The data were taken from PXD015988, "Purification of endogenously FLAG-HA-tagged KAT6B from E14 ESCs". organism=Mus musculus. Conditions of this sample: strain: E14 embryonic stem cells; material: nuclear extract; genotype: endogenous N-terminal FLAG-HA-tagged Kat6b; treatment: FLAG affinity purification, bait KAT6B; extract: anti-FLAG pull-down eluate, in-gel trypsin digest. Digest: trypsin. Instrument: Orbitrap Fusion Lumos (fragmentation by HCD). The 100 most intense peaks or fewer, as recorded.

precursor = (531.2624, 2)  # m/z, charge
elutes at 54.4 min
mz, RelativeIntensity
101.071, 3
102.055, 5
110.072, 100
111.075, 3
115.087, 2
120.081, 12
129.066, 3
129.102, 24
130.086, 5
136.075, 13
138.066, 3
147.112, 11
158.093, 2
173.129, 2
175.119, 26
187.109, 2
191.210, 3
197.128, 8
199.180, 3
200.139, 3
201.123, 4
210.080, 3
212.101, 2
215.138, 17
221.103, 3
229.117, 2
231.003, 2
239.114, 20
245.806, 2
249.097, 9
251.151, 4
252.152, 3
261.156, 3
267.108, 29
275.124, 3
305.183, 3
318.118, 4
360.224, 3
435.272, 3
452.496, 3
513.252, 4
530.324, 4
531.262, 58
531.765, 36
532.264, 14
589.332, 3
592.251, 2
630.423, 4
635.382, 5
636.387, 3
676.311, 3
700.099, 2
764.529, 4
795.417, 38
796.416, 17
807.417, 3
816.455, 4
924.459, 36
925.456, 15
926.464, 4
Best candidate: HEC(cam)SLIFR [high]
Calculated mass: 1060.5124 Da
Explained intensity: 72%
Protein: ATP-dependent RNA helicase DDX55 (Ddx55, Q6ZPL9)
Residues: 435-442
Species: Mus musculus
Neutral mass: 1060.510 Da
Residues the ladder does not order: S4-L5, I6-F7
Peak annotations:
- immonium E, 102.055
- immonium H, 110.072
- immonium H isotope, 111.075
- immonium F, 120.081
- y1-NH3, 158.093
- SL-CO internal, 173.129
- y1, 175.119
- SL internal, 201.123
- a2, 239.114
- b2-H2O, 249.097
- b2, 267.108
- y3, 435.272
- prec 2+, 531.262
- prec 2+ isotope, 531.765
- prec 2+ 2nd isotope, 532.264
- y5, 635.382
- y5 isotope, 636.387
- y6, 795.417
- y6 isotope, 796.416
- y7, 924.459
- y7 isotope, 925.456
- y7 2nd isotope, 926.464